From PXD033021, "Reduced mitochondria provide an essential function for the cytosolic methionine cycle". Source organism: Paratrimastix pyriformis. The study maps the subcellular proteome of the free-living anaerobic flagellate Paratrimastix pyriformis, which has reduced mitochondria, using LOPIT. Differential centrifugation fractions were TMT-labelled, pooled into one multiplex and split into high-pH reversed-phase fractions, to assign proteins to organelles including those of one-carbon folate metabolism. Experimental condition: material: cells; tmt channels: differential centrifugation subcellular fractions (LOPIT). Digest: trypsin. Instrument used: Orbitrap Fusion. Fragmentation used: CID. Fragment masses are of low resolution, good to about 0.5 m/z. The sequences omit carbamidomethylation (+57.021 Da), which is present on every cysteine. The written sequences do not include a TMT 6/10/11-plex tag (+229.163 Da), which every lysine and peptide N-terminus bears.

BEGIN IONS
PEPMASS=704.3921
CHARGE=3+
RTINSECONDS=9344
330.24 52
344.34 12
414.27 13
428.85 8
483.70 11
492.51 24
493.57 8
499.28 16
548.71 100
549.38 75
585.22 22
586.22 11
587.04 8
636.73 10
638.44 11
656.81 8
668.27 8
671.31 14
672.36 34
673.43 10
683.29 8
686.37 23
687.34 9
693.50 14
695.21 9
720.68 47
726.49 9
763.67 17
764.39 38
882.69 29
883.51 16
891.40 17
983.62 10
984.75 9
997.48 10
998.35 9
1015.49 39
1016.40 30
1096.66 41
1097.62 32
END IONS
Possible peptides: {"ALPSQEQLPFVSPSAPTL": "90%"}
PTMs: only the fixed ones
Molecular formula: C94[13C]4H156N21[15N]O29
Matched intensity: 52%
Backbone bonds with an ion: 8 of 17
Protein match: Uncharacterized protein (PAPYR_7429, A0ABQ8UD02)
Residues: 242-259
Order not shown by the fragments: A1-L2, P3-Q5, E6-Q7, P9-F10, P13-A15, P16-L18
Labelled peaks:
330.24  y(3)
585.22  y(6)
672.36  y(7)
1015.49  y(10)
414.27  b(2)
726.49  b(5)
983.62  b(7)
1096.66  b(8)
671.31  b(10)++
720.68  b(11)++
764.39  b(12)++
891.40  b(15)++
997.48  y(10)-H2O
882.69  b(15)-H2O++
586.22  y(6) 13C
673.43  y(7) 13C
1016.40  y(10) 13C
1097.62  b(8) 13C